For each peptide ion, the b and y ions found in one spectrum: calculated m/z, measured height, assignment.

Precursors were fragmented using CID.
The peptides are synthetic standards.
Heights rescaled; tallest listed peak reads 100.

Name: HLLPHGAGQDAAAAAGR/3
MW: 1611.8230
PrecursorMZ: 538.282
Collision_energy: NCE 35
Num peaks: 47
175.119 3 y1
223.130 16 y5^2+
231.147 1 b4^2+
232.140 5 y2
251.150 44 b2
294.167 1 y7^2+
299.677 29 b5^2+
303.178 11 y3
328.187 48 b6^2+
363.706 54 b7^2+
364.234 54 b3
374.215 32 y4
392.217 21 b8^2+
415.709 3 y9^2+
444.220 3 y10^2+
445.252 58 y5
456.246 58 b9^2+
461.287 8 b4
479.739 2 y11^2+
508.249 9 y12^2+
513.759 100 b10^2+
516.289 66 y6
549.278 44 b11^2+
576.779 66 y13^2+
584.797 52 b12^2+
587.326 52 y7
598.346 28 b5
620.315 29 b13^2+
625.305 47 y14^2+
655.834 16 b14^2+
681.847 47 y15^2+
691.352 7 b15^2+
702.353 61 y8
719.863 6 b16^2+
726.405 3 b7
738.389 42 y16^2+
783.426 6 b8
830.411 9 y9
887.433 25 y10
911.485 2 b9
958.470 7 y11
1015.492 16 y12
1026.512 1 b10
1097.549 1 b11
1152.550 1 y13
1168.586 1 b12
1249.603 1 y14

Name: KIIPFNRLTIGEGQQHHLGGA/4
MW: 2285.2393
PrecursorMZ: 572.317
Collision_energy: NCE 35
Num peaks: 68
178.139 1 b3^2+
204.098 1 y3
240.458 1 y7^3+
242.186 2 b2
283.144 1 y8^3+
290.517 1 b7^3+
296.154 1 y6^2+
300.199 1 b5^2+
302.151 1 y9^3+
317.182 2 y4
328.211 1 b8^3+
345.165 1 y10^3+
355.270 3 b3
357.221 1 b6^2+
360.183 1 y7^2+
361.894 1 b9^3+
364.172 1 y11^3+
399.589 1 b10^3+
424.212 2 y8^2+
435.271 2 b7^2+
435.550 2 y13^3+
452.723 9 y9^2+
454.241 3 y5
461.610 1 b12^3+
473.244 2 y14^3+
480.617 1 b13^3+
491.813 2 b8^2+
517.244 3 y10^2+
525.278 1 y15^3+
545.755 4 y11^2+
563.292 7 y16^3+
565.990 1 b15^3+
591.300 4 y6
598.879 2 b10^2+
599.392 2 b5
602.297 1 y12^2+
611.676 5 b16^3+
612.315 2 y17^3+
627.390 2 b11^2+
644.666 100 y18^3+
652.821 4 y13^2+
657.362 3 b17^3+
691.911 5 b12^2+
695.057 7 b18^3+
709.363 2 y14^2+
713.434 2 b6
714.064 7 b19^3+
719.358 4 y7
720.055 10 y20^3+
720.422 34 b13^2+
733.071 3 b20^3+
784.451 4 b14^2+
787.413 1 y15^2+
844.435 2 y16^2+
847.417 1 y8
848.481 1 b15^2+
869.536 1 b7
904.438 1 y9
917.010 2 b16^2+
917.969 3 y17^2+
966.495 20 y18^2+
982.620 1 b8
985.540 1 b17^2+
1033.481 1 y10
1070.592 1 b19^2+
1079.579 1 y20^2+
1083.667 1 b9
1090.502 1 y11

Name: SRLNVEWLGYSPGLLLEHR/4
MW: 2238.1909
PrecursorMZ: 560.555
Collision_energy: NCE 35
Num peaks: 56
175.119 1 y1
179.116 1 b3^2+
185.440 5 y4^3+
221.114 1 y3^2+
223.134 1 y5^3+
236.137 1 b4^2+
244.140 1 b2
279.836 1 y7^3+
285.672 1 b5^2+
312.178 5 y2
312.187 5 y8^3+
334.198 1 y5^2+
341.198 3 y9^3+
350.193 8 b6^2+
357.224 1 b3
395.552 1 y10^3+
414.559 1 y11^3+
419.251 5 y7^2+
441.220 3 y3
443.233 21 b7^2+
452.254 7 y12^3+
467.777 2 y8^2+
471.267 3 b4
499.775 98 b8^2+
511.293 5 y9^2+
514.281 25 y13^3+
528.285 16 b9^2+
554.305 4 y4
557.295 1 y14^3+
570.336 3 b5
590.318 1 y15^3+
592.825 14 y10^2+
609.817 1 b10^2+
621.336 100 y11^2+
628.332 2 y16^3+
667.389 2 y5
677.878 12 y12^2+
689.034 5 b18^3+
699.378 11 b6
701.859 14 b12^2+
730.370 1 b13^2+
770.917 27 y13^2+
780.473 1 y6
835.438 1 y14^2+
837.494 6 y7
843.454 1 b15^2+
884.973 1 y15^2+
885.458 9 b7
899.996 1 b16^2+
934.547 1 y8
964.517 1 b17^2+
998.536 1 y17^2+
998.542 1 b8
1021.579 1 y9
1055.563 1 b9
1076.587 1 y18^2+

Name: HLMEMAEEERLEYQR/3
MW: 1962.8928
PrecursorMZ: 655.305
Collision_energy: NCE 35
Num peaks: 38
233.624 1 y3^2+
251.150 13 b2
256.120 1 b4^2+
298.145 1 y4^2+
303.178 1 y2
321.641 1 b5^2+
382.191 1 b3
421.680 1 b7^2+
432.738 4 y6^2+
466.241 3 y3
486.202 1 b8^2+
497.259 10 y7^2+
511.233 2 b4
561.781 7 y8^2+
595.283 1 y4
626.302 2 y9^2+
628.774 2 b10^2+
642.274 2 b5
685.316 1 b11^2+
708.367 1 y5
713.311 1 b6
727.341 8 y11^2+
749.837 3 b12^2+
791.862 16 y12^2+
831.369 1 b13^2+
842.354 2 b7
857.382 100 y13^2+
864.469 1 y6
895.398 1 b14^2+
913.924 35 y14^2+
971.396 3 b8
993.511 1 y7
1100.439 1 b9
1122.554 1 y8
1251.596 1 y9
1256.540 1 b10
1498.667 1 b12
1661.730 1 b13

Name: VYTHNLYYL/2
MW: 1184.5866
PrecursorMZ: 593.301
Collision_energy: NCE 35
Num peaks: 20
251.126 1 b4^2+
263.139 2 b2
295.165 50 y2
308.148 1 b5^2+
364.187 1 b3
446.222 11 b7^2+
458.229 8 y3
462.235 3 y7^2+
501.246 2 b4
527.753 79 b8^2+
543.766 1 y8^2+
571.313 7 y4
615.289 2 b5
685.356 1 y5
728.373 19 b6
822.414 1 y6
891.436 100 b7
923.462 7 y7
1054.499 32 b8
1086.526 1 y8